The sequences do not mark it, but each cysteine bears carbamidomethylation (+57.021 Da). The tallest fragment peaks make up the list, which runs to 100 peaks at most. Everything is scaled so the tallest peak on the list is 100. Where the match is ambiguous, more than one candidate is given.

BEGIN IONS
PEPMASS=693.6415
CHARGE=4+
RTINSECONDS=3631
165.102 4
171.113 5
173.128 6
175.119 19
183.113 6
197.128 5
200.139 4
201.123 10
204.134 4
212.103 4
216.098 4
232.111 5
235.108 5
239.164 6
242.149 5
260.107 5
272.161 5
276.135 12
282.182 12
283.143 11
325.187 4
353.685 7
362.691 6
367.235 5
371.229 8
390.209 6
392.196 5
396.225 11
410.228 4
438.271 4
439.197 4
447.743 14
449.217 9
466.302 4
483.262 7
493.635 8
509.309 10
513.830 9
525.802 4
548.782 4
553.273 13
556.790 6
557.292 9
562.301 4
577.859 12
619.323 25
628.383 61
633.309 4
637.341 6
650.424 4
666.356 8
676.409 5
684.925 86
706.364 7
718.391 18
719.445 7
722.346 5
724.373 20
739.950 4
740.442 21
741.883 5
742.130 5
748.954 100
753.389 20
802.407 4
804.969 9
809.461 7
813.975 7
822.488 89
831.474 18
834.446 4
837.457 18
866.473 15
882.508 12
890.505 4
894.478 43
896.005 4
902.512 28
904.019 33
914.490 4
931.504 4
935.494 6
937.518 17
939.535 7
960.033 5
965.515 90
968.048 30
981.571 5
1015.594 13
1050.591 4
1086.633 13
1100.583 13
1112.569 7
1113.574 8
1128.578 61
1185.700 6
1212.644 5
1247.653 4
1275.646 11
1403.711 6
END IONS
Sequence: [-17.0265]-QAGLRQSLGAYFQLTQAVRLGNLKR - 99%
Modified residues: cyclisation to pyroglutamate on the N-terminus; Elemental formula: C123H203N39O34; Precursor mass error: +0.5 ppm; Intensity explained: 67%; Precursor neutral mass: 2770.537 Da; Residues whose order the peaks leave open: Q1-Q6, A17-K24
What each peak is: internal GL 171.113, y1 175.119, y3-NH3++ 200.139, a3 212.103, internal QS 216.098, internal AY 235.108, internal QL 242.149, internal FQ 276.135, b7-H2O++ 353.685, b7++ 362.691, b8-H2O++ 410.228, internal YFQ 439.197, b9++ 447.743, b10++ 483.262, y9++ 513.830, y10++ 577.859, y11++ 628.383, b6 637.341, y12-NH3++ 676.409, y12++ 684.925, b7-H2O 706.364, b7 724.373, y13-H2O++ 739.950, y13-NH3++ 740.442, y13++ 748.954, a8 809.461, y14-NH3++ 813.975, y14++ 822.488, b8 837.457, b24+++ 866.473, b9 894.478, y15++ 904.019, a10 937.518, y16++ 939.535, b10 965.515, y17++ 968.048, y18-H2O++ 1015.594, a11 1100.583, b11 1128.578, a12 1247.653, b12 1275.646, b13 1403.711
Likely co-fragmented peptide: VTVALALVGIGGMGK [z=2] - b2 201.123, y2 204.134, b4 371.229, y4 392.196, y5 449.217, y6 562.301, y7 619.323, y8 718.391, y9 831.474, y10 902.512, y12 1086.633, y13 1185.700

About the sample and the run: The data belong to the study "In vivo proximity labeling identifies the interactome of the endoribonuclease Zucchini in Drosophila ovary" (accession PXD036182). The sample analysed here came from Drosophila melanogaster. The sample: material: ovary; genotype: transgenic Zucchini-TurboID; treatment: bait: Zucchini-TurboID; extract: streptavidin-enriched biotinylated peptides. The peptides result from digestion with trypsin. Mass spectrometer: Orbitrap Eclipse. Fragmentation method: HCD.